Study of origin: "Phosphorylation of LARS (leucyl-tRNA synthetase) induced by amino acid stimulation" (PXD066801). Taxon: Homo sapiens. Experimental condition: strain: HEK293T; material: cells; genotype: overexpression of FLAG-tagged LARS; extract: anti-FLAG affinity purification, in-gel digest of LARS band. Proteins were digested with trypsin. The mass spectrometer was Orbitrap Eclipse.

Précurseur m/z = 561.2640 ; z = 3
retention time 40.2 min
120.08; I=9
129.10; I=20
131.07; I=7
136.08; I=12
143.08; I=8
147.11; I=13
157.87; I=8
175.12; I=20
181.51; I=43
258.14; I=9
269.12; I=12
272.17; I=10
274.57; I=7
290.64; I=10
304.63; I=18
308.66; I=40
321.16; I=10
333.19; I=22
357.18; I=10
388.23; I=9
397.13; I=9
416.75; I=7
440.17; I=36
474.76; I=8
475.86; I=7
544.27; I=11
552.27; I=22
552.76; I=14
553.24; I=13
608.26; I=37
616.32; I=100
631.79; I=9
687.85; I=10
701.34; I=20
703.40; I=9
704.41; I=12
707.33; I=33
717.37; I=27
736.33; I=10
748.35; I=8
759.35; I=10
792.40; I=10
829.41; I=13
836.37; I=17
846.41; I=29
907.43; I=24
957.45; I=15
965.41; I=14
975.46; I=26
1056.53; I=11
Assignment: AHAC[Carbamidomethyl]PAVEETPMNVR
Confidence in the match: 99%
Elemental formula: C69H112N22O23S2
Monoisotopic mass: 1680.7712 Da
Error: -0.6 ppm
Cleavages seen: 9 of 14
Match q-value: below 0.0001
Protein match: Melatonin-related receptor (GPR50, Q13585)
Protein positions: 352-366
Organism: Homo sapiens
Precursor neutral mass: 1680.770 Da
Order taken from the database: A1-C4, P11-M12, N13-V14
Fragment ions: [(175.12, "y1"), (269.12, "b5^2+"), (304.63, "b6^2+"), (308.66, "y5^2+"), (388.23, "y3"), (440.17, "b4"), (608.26, "b6"), (616.32, "y5"), (707.33, "b7"), (717.37, "y6"), (836.37, "b8"), (846.41, "y7"), (957.45, "y8-18"), (965.41, "b9"), (975.46, "y8")]